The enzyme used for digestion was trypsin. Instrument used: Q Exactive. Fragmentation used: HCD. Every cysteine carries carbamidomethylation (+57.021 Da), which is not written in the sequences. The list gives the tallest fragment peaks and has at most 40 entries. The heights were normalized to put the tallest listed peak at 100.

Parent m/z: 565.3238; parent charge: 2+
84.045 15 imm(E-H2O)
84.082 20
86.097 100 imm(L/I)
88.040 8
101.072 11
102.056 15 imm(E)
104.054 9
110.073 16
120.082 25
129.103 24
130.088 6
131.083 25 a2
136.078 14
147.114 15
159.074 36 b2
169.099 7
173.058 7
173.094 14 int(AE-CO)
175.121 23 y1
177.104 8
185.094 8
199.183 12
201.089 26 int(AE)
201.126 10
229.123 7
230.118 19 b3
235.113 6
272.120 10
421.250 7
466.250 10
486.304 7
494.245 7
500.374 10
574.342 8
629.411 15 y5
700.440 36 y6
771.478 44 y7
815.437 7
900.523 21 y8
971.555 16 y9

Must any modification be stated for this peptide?
No, none.

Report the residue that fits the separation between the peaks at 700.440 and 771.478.
The residue matching the gap of 71.038 is alanine (A), residue mass 71.037.

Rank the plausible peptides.
SAAEAAEVILR (near certain)